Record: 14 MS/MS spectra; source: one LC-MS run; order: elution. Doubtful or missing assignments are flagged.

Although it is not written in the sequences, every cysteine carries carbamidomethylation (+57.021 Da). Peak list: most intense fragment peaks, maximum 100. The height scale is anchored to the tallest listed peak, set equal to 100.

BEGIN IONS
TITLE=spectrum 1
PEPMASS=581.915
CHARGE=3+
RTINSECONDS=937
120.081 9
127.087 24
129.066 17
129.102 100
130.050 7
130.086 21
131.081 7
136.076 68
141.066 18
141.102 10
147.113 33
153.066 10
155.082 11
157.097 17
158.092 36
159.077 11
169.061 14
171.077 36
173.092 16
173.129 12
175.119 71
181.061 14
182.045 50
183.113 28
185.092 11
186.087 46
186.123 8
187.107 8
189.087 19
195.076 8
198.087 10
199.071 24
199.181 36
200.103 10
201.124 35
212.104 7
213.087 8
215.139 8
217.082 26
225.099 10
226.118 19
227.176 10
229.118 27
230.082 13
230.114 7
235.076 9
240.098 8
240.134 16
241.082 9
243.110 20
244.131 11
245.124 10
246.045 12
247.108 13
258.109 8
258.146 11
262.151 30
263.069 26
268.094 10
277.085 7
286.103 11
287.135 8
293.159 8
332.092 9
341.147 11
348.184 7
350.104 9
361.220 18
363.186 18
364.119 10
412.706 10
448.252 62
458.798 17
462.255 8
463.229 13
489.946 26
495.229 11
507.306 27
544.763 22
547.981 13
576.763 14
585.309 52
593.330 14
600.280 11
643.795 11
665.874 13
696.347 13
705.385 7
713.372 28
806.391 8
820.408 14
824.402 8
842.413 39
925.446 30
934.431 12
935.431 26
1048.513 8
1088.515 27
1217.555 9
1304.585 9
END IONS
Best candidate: IDM[+15.9949]SEYM[+15.9949]EQHSVSR [99%]
Modifications: oxidation on M3 and oxidation on M7
Peak annotations: 175.119 -> y(1), 136.076 -> imm. Y, 448.252 -> y(4), 585.309 -> y(5), 842.413 -> y(7), 158.092 -> y(1)-NH3, 201.124 -> a(2), 925.446 -> y(8)-CH4SO, 262.151 -> y(2), 713.372 -> y(6), 1088.515 -> y(9)-CH4SO, 229.118 -> b(2), 544.763 -> y(9)-CH4SO^2+, 361.220 -> y(3), 576.763 -> y(9)^2+, 463.229 -> y(8)-CH4SO^2+, 696.347 -> y(6)-NH3, 495.229 -> y(8)^2+, 364.119 -> M[+15.9949]SE internal, 412.706 -> y(7)-H2O^2+, 245.124 -> y(2)-NH3, 1304.585 -> y(11)-CH4SO, 350.104 -> DM[+15.9949]S internal, 1217.555 -> y(10)-CH4SO, 332.092 -> DM[+15.9949]S-H2O internal, 824.402 -> y(7)-H2O, 293.159 -> y(5)^2+, 348.184 -> y(6)-H2O^2+

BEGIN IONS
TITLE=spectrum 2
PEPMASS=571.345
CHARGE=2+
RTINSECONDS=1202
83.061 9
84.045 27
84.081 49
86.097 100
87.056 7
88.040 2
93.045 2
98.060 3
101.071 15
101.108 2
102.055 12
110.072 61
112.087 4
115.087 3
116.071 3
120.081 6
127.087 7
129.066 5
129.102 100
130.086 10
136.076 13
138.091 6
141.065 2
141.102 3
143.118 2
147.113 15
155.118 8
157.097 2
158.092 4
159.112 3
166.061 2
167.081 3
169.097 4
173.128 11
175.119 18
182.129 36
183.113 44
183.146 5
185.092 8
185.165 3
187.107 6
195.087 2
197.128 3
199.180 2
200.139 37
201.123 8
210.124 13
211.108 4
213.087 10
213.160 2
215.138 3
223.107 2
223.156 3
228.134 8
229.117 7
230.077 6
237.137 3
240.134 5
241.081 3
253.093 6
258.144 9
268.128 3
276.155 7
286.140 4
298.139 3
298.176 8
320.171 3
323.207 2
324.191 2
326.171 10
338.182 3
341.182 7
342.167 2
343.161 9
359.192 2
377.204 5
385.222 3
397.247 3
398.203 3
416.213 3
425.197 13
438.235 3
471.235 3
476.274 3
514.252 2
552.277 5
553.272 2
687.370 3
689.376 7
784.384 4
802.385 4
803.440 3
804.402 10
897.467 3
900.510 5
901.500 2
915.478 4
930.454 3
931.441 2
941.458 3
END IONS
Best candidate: LKPDLVVTEK [98%]
Modifications: none
Peak annotations: 86.097 -> imm. L/I, 129.102 -> y(1)-H2O, 84.081 -> imm. K-NH3, 84.045 -> imm. E-H2O, 147.113 -> y(1), 102.055 -> imm. E, 130.086 -> y(1)-NH3, 258.144 -> y(2)-H2O, 276.155 -> y(2), 377.204 -> y(3), 900.510 -> y(8), 476.274 -> y(4), 803.440 -> y(7), 88.040 -> imm. D, 359.192 -> y(3)-H2O, 101.108 -> imm. K

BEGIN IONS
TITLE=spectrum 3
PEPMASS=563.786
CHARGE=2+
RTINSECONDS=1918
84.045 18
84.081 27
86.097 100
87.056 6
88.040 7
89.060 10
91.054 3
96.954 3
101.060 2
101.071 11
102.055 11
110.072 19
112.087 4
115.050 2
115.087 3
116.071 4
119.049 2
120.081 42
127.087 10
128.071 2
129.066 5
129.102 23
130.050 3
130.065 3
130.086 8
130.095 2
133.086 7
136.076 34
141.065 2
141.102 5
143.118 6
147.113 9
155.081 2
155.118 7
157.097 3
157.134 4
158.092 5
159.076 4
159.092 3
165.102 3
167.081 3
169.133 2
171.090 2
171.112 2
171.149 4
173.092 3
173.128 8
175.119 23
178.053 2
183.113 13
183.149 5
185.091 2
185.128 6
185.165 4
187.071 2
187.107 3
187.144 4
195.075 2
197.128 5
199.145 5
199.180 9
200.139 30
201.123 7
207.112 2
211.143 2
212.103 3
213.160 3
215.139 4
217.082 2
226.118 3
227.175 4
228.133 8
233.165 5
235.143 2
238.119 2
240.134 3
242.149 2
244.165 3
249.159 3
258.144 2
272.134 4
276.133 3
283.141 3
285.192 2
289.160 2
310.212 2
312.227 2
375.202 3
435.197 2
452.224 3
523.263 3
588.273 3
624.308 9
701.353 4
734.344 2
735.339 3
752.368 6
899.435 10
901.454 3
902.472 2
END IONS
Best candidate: NLFQTAYNR [99%]
Modifications: none
Peak annotations: 86.097 -> imm. L/I, 120.081 -> imm. F, 136.076 -> imm. Y, 200.139 -> a(2), 175.119 -> y(1), 84.045 -> imm. Q-NH3, 101.071 -> imm. Q, 899.435 -> y(7), 624.308 -> y(5), 228.133 -> b(2), 87.056 -> a(1), 752.368 -> y(6), 158.092 -> y(1)-NH3, 112.087 -> imm. R-NH3, 272.134 -> y(2)-NH3, 173.092 -> TA internal, 735.339 -> y(6)-NH3, 452.224 -> y(3), 523.263 -> y(4), 375.202 -> b(3), 276.133 -> FQ internal, 155.081 -> TA-H2O internal, 289.160 -> y(2), 435.197 -> y(3)-NH3

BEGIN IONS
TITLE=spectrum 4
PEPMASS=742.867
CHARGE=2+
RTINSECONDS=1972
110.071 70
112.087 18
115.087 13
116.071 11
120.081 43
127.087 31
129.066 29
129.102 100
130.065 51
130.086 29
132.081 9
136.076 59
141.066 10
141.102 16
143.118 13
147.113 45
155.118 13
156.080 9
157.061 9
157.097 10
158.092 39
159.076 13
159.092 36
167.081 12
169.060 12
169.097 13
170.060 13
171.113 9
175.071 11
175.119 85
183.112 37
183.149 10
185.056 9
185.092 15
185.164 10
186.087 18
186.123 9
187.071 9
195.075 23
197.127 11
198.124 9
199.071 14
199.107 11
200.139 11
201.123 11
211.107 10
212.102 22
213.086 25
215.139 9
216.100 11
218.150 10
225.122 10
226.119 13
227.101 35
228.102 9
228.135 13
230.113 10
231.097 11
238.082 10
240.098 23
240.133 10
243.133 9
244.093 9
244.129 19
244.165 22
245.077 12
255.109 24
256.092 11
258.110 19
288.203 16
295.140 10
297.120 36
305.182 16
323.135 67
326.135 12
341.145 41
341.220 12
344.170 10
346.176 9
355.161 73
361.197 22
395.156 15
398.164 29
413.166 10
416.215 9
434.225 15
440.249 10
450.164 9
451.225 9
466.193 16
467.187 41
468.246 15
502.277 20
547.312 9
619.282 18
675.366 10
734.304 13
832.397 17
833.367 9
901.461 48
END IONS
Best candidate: [-17.0265]-QTQGSVPEQLESAK [99%]
Modifications: cyclisation to pyroglutamate on the N-terminus
Peak annotations: 129.102 -> y(1)-H2O, 355.161 -> PEQ internal, 323.135 -> b(3)-H2O, 901.461 -> y(8), 147.113 -> y(1), 467.187 -> b(5)-H2O, 341.145 -> b(3), 398.164 -> b(4), 130.086 -> y(1)-NH3, 213.086 -> b(2), 195.075 -> b(2)-H2O, 244.129 -> GSV internal, 305.182 -> y(3), 434.225 -> y(4), 185.092 -> a(2), 468.246 -> PEQL internal, 226.119 -> GSV-H2O internal, 201.123 -> y(2)-NH3, 200.139 -> y(2)-H2O, 218.150 -> y(2), 675.366 -> y(6), 416.215 -> y(4)-H2O, 547.312 -> y(5)

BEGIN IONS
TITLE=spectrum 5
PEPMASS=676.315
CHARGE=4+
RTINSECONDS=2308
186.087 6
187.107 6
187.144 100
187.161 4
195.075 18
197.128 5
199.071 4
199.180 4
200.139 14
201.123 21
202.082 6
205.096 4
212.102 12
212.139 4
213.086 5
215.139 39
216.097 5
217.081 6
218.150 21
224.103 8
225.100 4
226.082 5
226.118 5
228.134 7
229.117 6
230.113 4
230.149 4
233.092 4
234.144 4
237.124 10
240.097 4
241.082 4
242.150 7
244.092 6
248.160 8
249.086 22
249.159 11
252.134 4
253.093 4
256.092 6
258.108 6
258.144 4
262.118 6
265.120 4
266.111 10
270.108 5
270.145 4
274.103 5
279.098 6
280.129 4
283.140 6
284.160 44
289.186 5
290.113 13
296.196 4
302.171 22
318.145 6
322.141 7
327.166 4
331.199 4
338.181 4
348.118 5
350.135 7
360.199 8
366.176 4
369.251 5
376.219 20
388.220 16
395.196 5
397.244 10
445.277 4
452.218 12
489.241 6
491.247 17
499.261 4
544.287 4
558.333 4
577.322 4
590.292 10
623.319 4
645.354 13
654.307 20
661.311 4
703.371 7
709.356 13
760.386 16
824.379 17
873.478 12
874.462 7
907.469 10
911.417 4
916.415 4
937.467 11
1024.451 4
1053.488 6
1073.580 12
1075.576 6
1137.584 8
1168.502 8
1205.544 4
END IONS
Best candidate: NPATYLDHGETVHVDGDNLYDSAAK [90%]
Modifications: none
Peak annotations: 201.123 -> y(2)-NH3, 218.150 -> y(2), 654.307 -> y(6), 376.219 -> y(4), 195.075 -> b(2)-NH3, 491.247 -> y(5), 200.139 -> y(2)-H2O, 212.102 -> b(2), 266.111 -> b(3)-NH3, 237.124 -> y(5)-H2O^2+, 1168.502 -> y(11), 1053.488 -> y(10), 283.140 -> b(3), 289.186 -> y(3), 911.417 -> b(17)^2+, 366.176 -> b(4)-H2O

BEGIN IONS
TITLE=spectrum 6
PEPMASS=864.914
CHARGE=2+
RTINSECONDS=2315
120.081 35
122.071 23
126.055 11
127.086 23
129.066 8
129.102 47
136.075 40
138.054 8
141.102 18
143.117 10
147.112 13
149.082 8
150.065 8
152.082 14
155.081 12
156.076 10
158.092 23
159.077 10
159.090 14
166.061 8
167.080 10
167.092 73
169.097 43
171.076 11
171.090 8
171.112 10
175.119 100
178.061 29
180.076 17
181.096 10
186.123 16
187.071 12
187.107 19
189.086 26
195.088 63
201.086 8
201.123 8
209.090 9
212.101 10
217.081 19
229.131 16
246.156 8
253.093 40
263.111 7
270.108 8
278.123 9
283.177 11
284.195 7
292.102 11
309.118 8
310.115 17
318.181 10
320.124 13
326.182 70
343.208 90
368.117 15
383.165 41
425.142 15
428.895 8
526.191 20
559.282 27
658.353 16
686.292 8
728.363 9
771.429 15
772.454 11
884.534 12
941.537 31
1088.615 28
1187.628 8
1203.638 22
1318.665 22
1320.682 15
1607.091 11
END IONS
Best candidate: SEGHDDFGLLVSEPAR [99%]
Modifications: none
Peak annotations: 175.119 -> y(1), 343.208 -> y(3), 326.182 -> y(3)-NH3, 120.081 -> imm. F, 941.537 -> y(9), 1088.615 -> y(10), 559.282 -> y(5), 189.086 -> a(2), 158.092 -> y(1)-NH3, 1203.638 -> y(11), 1318.665 -> y(12), 526.191 -> b(5), 217.081 -> b(2), 310.115 -> GHD internal, 658.353 -> y(6), 229.131 -> y(2)-NH3, 425.142 -> GHDD internal, 771.429 -> y(7), 368.117 -> HDD internal, 320.124 -> DFG internal, 884.534 -> y(8), 318.181 -> FGL internal, 728.363 -> y(13)^2+, 246.156 -> y(2), 284.195 -> GLL internal

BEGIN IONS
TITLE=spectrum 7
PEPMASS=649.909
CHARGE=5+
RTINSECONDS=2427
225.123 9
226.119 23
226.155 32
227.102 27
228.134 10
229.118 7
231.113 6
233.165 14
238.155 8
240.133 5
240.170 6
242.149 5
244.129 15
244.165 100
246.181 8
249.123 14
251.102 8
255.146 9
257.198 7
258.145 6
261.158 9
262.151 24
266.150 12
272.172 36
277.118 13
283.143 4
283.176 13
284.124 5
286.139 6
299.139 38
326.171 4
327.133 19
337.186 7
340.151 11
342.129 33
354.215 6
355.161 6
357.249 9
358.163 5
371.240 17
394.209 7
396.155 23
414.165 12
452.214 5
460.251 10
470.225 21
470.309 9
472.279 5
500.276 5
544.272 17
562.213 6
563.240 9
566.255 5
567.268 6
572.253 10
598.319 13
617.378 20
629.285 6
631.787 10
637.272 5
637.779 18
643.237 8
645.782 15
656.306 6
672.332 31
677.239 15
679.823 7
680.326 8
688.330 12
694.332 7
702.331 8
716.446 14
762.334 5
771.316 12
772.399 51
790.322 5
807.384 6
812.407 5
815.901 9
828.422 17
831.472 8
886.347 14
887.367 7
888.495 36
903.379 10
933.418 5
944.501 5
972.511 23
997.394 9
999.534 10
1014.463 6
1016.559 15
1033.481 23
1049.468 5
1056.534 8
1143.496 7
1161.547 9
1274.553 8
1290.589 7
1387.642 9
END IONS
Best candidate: KPEDWDDKEFIPDPEDKKPEGYDDIPK [99%]
Modifications: none
Peak annotations: 244.165 -> y(2), 342.129 -> PED internal, 226.155 -> b(2), 227.102 -> b(4)-NH3^2+, 1033.481 -> y(9), 470.225 -> b(4), 544.272 -> y(14)^3+, 645.782 -> b(10)^2+, 677.239 -> PEGYDD internal, 886.347 -> b(7), 598.319 -> PEDKK internal, 771.316 -> b(6), 572.253 -> b(9)^2+, 563.240 -> b(9)-H2O^2+, 357.249 -> y(3), 815.901 -> y(14)^2+, 1387.642 -> b(23)^2+, 702.331 -> b(11)^2+, 643.237 -> PEDWD internal, 1143.496 -> b(9), 694.332 -> y(12)-NH3^2+, 337.186 -> b(3)-H2O, 1290.589 -> b(10), 562.213 -> PEGYD internal, 1014.463 -> b(8), 656.306 -> b(5), 807.384 -> y(7), 284.124 -> PEG internal, 452.214 -> b(4)-H2O, 637.272 -> b(10)-NH3^2+, 472.279 -> y(4), 326.171 -> IPD internal
Apparently also in the isolation window: EIDIGVPDEVGR, 2+, precursor 649.83. Ions: 358.163 -> b(3), 460.251 -> y(4), 672.332 -> y(6), 828.422 -> y(8), 1056.534 -> y(10)

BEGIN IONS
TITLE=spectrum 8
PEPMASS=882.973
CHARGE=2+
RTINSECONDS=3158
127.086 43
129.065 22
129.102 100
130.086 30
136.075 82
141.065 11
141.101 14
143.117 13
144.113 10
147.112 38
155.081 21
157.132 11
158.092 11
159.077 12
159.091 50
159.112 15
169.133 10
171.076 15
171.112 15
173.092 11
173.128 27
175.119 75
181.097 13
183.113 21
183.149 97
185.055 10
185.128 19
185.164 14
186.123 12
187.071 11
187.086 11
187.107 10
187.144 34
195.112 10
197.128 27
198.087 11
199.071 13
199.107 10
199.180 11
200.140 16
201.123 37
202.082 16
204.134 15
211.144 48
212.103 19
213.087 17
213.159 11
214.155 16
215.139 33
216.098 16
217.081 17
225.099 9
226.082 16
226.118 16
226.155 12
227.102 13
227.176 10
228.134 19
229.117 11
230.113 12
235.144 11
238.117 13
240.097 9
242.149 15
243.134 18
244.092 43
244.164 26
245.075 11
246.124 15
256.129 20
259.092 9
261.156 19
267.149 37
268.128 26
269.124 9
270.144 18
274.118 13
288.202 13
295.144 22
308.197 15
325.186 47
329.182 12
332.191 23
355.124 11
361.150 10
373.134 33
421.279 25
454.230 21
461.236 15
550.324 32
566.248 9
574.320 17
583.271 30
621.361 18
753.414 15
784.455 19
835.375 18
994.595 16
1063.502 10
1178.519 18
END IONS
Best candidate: STPINEEIPPLLEAGGK [90%]
Modifications: none
Peak annotations: 129.102 -> y(1)-H2O, 147.112 -> y(1), 130.086 -> y(1)-NH3, 268.128 -> b(3)-H2O, 332.191 -> y(4), 261.156 -> y(3), 784.455 -> y(8), 574.320 -> y(6), 994.595 -> y(10), 204.134 -> y(2), 461.236 -> y(5), 171.076 -> b(2)-H2O, 186.123 -> y(2)-H2O, 187.107 -> y(2)-NH3

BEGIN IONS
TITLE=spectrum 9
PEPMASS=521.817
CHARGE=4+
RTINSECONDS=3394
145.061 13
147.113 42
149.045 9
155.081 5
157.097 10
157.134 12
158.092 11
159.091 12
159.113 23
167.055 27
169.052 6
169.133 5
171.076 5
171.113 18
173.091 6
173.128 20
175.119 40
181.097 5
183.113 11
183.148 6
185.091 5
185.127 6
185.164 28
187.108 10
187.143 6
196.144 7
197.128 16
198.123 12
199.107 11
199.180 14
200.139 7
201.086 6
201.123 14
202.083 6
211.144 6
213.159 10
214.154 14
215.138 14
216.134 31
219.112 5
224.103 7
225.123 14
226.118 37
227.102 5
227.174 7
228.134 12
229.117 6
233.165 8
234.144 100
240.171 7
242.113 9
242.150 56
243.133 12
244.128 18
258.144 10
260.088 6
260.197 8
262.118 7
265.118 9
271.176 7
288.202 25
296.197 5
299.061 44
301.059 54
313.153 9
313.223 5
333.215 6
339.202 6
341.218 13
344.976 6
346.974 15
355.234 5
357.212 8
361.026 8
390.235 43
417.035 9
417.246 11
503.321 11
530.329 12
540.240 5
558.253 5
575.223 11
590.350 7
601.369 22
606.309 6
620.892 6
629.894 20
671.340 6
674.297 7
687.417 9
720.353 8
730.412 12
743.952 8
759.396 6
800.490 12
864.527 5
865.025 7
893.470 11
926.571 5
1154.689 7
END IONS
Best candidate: GSVLQILDKRIVATSLGVSK [99%]
Modifications: none
Peak annotations: 234.144 -> y(2), 390.235 -> y(4), 147.113 -> y(1), 226.118 -> b(3)-H2O, 216.134 -> a(3), 629.894 -> y(12)^2+, 244.128 -> b(3), 145.061 -> b(2), 341.218 -> VLQ internal, 800.490 -> y(15)^2+, 503.321 -> y(5), 258.144 -> SLG internal, 187.108 -> y(4)-NH3^2+, 687.417 -> y(13)^2+, 357.212 -> b(4), 743.952 -> y(14)^2+, 865.025 -> y(16)^2+ isotope, 590.350 -> y(6), 333.215 -> y(3), 620.892 -> y(12)-H2O^2+, 339.202 -> b(4)-H2O, 355.234 -> LQI internal, 864.527 -> y(16)^2+

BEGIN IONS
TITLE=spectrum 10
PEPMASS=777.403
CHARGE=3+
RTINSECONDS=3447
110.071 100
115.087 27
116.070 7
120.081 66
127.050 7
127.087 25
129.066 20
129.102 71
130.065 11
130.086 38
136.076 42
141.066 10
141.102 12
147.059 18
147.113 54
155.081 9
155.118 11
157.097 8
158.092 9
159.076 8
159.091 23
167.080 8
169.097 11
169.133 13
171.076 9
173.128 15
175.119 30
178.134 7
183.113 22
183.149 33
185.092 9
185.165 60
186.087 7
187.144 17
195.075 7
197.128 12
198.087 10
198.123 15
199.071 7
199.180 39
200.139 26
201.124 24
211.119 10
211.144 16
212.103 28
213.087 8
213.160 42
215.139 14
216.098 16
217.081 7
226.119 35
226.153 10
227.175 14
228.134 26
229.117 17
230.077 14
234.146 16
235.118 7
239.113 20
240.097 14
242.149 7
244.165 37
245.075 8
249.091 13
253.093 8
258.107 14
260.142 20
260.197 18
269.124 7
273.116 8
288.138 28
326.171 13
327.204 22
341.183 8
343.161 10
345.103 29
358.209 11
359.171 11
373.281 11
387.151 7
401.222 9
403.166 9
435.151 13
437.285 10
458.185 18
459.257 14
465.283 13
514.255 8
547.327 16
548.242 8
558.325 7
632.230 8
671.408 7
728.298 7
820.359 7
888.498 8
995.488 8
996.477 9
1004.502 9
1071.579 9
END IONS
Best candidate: M[+15.9949]TGEIGTNVQIVGDDLLVTNPK [90%]
Modifications: oxidation on M1
Peak annotations: 129.102 -> y(1)-H2O, 147.113 -> y(1), 130.086 -> y(1)-NH3, 244.165 -> y(2), 327.204 -> y(6)-H2O^2+, 459.257 -> y(4), 435.151 -> b(4), 249.091 -> b(2), 358.209 -> y(3), 226.153 -> y(2)-H2O, 1071.579 -> y(10), 185.092 -> b(2)-CH4SO, 341.183 -> y(3)-NH3, 548.242 -> b(5), 820.359 -> b(8), 558.325 -> y(5), 671.408 -> y(6)

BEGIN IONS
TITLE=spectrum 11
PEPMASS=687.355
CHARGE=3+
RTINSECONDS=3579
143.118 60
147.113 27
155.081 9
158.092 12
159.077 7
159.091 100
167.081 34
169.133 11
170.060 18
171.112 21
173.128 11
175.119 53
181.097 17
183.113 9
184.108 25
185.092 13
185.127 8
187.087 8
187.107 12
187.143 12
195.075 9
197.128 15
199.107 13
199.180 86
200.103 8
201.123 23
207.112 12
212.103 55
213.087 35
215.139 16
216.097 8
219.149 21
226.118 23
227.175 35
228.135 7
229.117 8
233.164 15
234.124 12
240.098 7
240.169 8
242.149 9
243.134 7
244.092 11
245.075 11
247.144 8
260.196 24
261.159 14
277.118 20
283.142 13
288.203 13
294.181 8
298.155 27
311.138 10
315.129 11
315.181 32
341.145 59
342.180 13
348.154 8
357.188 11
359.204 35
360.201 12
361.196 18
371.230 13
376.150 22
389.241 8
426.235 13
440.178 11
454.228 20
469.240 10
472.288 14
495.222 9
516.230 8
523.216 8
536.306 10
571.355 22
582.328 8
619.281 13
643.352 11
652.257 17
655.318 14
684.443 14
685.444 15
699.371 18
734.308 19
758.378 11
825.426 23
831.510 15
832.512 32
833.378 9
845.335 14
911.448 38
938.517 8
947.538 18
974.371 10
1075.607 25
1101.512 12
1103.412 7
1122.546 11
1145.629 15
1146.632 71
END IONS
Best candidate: GIWKPQDIPNPDYFELK [75%]; else GIWKPQDIPNPDYFEIK [25%]
The sequence fits with Ile and with Leu.
Peak annotations (best match): 159.091 -> imm. W, 143.118 -> a(2), 911.448 -> y(7), 147.113 -> y(1), 260.196 -> y(2), 825.426 -> b(7), 171.112 -> b(2), 699.371 -> y(5), 371.230 -> y(3)-H2O, 357.188 -> b(3), 1122.546 -> y(9), 536.306 -> y(4), 938.517 -> b(8), 389.241 -> y(3)
Apparently also in the isolation window: IIAGADFIVIPSR, 2+, precursor 686.40. Ions: 175.119 -> y(1), 227.175 -> b(2), 359.204 -> y(3), 472.288 -> y(4), 571.355 -> y(5), 684.443 -> y(6), 831.510 -> y(7), 1145.629 -> y(11)

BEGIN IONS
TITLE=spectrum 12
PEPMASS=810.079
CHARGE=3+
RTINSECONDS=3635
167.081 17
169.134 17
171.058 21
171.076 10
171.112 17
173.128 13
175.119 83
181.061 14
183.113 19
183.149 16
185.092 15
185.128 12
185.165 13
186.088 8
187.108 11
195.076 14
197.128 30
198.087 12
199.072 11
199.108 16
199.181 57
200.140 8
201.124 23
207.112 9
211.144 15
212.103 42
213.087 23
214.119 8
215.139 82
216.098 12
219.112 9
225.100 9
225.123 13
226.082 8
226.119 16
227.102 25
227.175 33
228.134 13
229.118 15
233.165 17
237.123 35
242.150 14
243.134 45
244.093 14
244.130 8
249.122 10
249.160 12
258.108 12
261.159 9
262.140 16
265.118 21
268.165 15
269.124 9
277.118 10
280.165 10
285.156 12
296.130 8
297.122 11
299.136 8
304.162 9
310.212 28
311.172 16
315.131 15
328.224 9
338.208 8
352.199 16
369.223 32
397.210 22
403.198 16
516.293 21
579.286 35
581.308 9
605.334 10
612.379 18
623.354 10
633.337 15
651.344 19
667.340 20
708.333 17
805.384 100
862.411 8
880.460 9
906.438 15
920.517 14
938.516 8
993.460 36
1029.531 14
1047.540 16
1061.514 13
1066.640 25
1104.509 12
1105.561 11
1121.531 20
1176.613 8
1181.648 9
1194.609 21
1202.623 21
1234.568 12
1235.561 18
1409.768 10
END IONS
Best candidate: ELLASHPGLEFLQSTPEFQER [99%]
Modifications: none
Peak annotations: 805.384 -> y(6), 175.119 -> y(1), 215.139 -> a(2), 243.134 -> b(2), 993.460 -> y(8), 579.286 -> y(4), 397.210 -> PGLE internal, 1194.609 -> b(11), 1121.531 -> y(9), 651.344 -> b(6), 708.333 -> y(5), 403.198 -> y(6)^2+, 1047.540 -> b(10), 268.165 -> PGL internal, 906.438 -> y(7), 633.337 -> b(6)-H2O, 1029.531 -> b(10)-H2O, 225.123 -> b(2)-H2O, 1104.509 -> y(9)-NH3, 623.354 -> a(6), 304.162 -> y(2), 328.224 -> a(3), 1176.613 -> b(11)-H2O, 338.208 -> b(3)-H2O

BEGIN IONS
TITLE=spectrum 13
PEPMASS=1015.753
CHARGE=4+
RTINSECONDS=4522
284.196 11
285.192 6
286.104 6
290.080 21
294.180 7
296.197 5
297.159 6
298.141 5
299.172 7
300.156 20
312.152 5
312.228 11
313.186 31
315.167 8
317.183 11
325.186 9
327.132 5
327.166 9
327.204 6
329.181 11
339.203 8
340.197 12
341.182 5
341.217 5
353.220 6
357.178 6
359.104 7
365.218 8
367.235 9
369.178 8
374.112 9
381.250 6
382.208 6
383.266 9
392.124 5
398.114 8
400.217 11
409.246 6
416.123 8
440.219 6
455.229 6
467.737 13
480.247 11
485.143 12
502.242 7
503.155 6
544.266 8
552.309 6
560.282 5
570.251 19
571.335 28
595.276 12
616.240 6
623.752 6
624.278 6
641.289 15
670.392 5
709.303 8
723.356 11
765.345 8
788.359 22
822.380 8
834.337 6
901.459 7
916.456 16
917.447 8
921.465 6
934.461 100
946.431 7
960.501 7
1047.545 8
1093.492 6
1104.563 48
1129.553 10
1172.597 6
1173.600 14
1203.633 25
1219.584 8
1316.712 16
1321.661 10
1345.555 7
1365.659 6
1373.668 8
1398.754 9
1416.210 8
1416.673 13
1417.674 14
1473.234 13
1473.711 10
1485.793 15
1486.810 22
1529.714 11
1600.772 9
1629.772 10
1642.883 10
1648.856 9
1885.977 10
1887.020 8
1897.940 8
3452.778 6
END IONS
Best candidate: AVECSGSIQAIISAFECVHDGWGVAVLVGIPNKDDAFK [90%]
Modifications: only the fixed ones
Peak annotations: 934.461 -> y(8), 1104.563 -> y(10), 313.186 -> IQA internal, 1203.633 -> y(11), 1486.810 -> y(14), 300.156 -> b(3), 570.251 -> PNKDD internal, 1316.712 -> y(12), 916.456 -> y(8)-H2O, 641.289 -> PNKDDA internal, 467.737 -> y(8)^2+, 595.276 -> y(5), 340.197 -> PNK internal, 312.228 -> VLV internal, 284.196 -> AVL internal, 400.217 -> SIQA internal, 329.181 -> SIQ internal, 480.247 -> y(4), 723.356 -> y(6), 367.235 -> VGIP internal, 325.186 -> IPN internal, 383.266 -> VAVL internal, 1398.754 -> y(13)-NH3, 544.266 -> y(10)-NH3^2+, 917.447 -> y(8)-NH3, 1047.545 -> y(9), 1416.210 -> y(26)^2+, 365.218 -> y(3), 294.180 -> y(2), 382.208 -> GIPN internal, 327.204 -> GVAV internal, 298.141 -> y(5)^2+, 392.124 -> CSGS internal

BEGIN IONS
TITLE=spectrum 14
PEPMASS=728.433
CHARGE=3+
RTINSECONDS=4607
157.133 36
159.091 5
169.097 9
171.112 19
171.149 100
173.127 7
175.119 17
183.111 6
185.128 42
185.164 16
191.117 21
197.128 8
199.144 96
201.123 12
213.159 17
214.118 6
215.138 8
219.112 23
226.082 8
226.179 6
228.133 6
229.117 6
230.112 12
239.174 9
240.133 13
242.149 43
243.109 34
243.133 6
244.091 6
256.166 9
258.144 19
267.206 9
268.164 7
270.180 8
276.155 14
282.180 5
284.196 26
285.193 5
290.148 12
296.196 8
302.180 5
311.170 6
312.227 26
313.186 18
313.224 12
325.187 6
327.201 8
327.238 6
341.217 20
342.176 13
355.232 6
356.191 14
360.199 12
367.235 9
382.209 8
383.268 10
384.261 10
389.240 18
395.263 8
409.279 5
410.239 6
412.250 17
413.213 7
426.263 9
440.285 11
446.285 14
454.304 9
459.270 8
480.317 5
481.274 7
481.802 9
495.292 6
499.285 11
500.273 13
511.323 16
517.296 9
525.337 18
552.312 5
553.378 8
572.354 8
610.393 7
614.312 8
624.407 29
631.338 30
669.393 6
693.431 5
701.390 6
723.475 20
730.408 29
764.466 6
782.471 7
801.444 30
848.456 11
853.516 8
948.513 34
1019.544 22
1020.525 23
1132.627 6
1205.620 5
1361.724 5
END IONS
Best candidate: VVLAGLAVVSAALAFAVNQLEK [99%]
Modifications: none
Peak annotations: 171.149 -> a(2), 199.144 -> b(2), 242.149 -> LAG internal, 948.513 -> y(8), 631.338 -> y(5), 801.444 -> y(7), 624.407 -> b(7), 730.408 -> y(6), 284.196 -> VLA internal, 312.227 -> b(3), 1019.544 -> y(9), 341.217 -> VLAG internal, 723.475 -> b(8), 258.144 -> y(2)-H2O, 389.240 -> y(3), 313.186 -> AGLA internal, 276.155 -> y(2), 356.191 -> NQL internal, 342.176 -> VNQ internal, 500.273 -> y(4)-NH3, 290.148 -> AFA internal, 230.112 -> SAA internal, 440.285 -> b(5), 499.285 -> y(4)-H2O, 383.268 -> b(4), 517.296 -> y(4), 256.166 -> AAL internal, 270.180 -> AVV internal, 327.201 -> AALA internal, 614.312 -> y(5)-NH3, 413.213 -> AVNQ internal, 1132.627 -> y(10), 355.232 -> LAGL internal

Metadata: The enzyme used for digestion was trypsin. Frag. method: HCD.